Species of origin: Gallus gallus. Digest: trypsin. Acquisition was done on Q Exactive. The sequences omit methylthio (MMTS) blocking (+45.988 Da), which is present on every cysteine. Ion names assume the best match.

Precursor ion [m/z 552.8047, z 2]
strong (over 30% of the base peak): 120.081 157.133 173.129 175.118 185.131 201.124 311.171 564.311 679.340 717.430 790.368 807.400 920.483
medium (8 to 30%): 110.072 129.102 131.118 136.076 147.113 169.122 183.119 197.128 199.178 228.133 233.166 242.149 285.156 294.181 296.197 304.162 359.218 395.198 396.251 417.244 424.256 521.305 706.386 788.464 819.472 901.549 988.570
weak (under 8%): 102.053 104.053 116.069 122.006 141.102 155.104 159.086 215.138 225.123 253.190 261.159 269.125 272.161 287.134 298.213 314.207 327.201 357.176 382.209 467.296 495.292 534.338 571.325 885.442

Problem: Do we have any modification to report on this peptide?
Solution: None to report.

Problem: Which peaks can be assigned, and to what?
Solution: 175.118 is y1 +R; 304.162 is y2 +E; 417.244 is y3 +L; 564.311 is y4 +F; 679.340 is y5 +D; 807.400 is y6 +Q; 920.483 is y7 +L; 185.131 is b2 +AL; 298.213 is b3 +L; 287.134 is y2-NH3; 790.368 is y6-NH3; 395.198 is y6-H2O++; 157.133 is a2; 233.166 is int FL-CO; 242.149 is int LQ; 261.159 is int FL; 357.176 is int LQD; 120.081 is imm F

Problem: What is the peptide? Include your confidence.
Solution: ALLQDFLER (high, 99%)

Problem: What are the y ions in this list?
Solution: y1, y2, y3, y4, y5, y6 and y7.